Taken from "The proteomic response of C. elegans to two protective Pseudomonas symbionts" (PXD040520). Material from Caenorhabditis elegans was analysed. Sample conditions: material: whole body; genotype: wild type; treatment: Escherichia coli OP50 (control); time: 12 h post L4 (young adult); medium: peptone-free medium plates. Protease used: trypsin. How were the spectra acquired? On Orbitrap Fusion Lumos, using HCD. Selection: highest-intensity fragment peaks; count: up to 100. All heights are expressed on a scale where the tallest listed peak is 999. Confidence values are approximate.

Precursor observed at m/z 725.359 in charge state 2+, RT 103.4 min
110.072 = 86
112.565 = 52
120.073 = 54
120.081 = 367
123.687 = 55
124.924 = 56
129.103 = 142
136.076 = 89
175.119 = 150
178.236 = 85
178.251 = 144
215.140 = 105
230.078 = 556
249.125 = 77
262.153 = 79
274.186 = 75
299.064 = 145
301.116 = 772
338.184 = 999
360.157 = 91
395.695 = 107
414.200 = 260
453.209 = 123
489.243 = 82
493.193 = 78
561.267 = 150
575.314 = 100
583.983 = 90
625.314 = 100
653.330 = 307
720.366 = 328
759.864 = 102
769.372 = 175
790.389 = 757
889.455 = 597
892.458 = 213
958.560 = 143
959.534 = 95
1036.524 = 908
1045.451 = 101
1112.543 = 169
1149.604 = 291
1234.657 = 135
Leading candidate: DNALFVHSLDYR
Estimated confidence: confident, 99%
PTMs: none; Formula: C65H96N18O20; Share of listed intensity explained: 71%; Bonds covered: 9 of 11; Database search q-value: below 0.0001; Neutral mass: 1448.703 Da
Ion assignments: 338.184 y2, 1036.524 y8, 301.116 b3, 790.389 y6, 889.455 y7, 230.078 b2, 120.081 immonium F, 653.330 y5, 1149.604 y9, 414.200 b4, 1112.543 b10, 175.119 y1, 561.267 b5, 453.209 y3, 395.695 y6++, 575.314 y9++, 136.076 immonium Y, 110.072 immonium H